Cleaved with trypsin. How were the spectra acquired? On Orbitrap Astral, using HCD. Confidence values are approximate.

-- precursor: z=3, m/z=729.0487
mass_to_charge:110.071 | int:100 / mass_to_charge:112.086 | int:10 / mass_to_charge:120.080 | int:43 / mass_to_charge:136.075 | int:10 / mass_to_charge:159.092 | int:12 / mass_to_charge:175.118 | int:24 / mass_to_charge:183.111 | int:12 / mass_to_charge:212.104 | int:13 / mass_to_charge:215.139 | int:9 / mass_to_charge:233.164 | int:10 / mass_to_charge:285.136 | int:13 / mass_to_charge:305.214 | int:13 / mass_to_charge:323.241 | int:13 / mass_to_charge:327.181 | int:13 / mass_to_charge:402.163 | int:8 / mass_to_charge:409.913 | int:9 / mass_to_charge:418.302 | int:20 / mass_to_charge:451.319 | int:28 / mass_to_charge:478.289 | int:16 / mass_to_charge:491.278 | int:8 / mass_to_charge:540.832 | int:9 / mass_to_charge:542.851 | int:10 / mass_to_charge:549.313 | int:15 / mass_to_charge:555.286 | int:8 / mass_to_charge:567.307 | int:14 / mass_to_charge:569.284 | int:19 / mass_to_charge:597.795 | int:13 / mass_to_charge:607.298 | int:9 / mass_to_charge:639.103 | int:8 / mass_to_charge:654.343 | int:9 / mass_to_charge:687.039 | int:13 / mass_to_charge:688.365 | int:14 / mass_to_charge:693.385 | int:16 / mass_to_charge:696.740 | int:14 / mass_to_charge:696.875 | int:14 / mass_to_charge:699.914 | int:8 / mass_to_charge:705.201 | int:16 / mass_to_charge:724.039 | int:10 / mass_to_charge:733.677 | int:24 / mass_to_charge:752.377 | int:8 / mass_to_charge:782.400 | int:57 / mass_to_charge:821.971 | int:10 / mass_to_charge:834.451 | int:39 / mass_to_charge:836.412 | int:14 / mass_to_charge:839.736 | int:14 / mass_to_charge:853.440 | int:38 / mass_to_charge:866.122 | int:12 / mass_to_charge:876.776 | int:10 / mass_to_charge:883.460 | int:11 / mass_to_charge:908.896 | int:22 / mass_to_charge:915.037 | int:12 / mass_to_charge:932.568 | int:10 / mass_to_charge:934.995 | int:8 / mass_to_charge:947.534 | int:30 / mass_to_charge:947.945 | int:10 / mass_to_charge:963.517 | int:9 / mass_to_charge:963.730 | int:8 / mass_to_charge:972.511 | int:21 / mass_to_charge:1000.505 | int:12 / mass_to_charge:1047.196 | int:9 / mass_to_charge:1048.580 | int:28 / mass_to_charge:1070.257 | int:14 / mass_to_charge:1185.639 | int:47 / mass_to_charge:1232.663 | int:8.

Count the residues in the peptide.
The peptide is 16 residues long.

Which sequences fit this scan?
(+304.21)-FDSQAFHTIGVEFLNR (0.99)

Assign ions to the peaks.
110.07 = imm H; 782.40 = b4; 1185.64 = y10; 120.08 = imm F; 834.45 = y7; 853.44 = b5; 947.53 = y8; 1048.58 = y9; 175.12 = y1; 972.51 = a6; 569.28 = b7²⁺; 549.31 = y4; 567.31 = b2; 836.41 = b5-NH3; 305.21 = whole tag; 285.14 = FH internal; 1000.51 = b6; 883.46 = b13-H2O²⁺; 112.09 = imm R-NH3; 654.34 = b3; 215.14 = TI internal; 402.16 = DSQA internal

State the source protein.
Ras-related protein Rab-9B (RAB9B, Q9NP90), residues 32 to 47.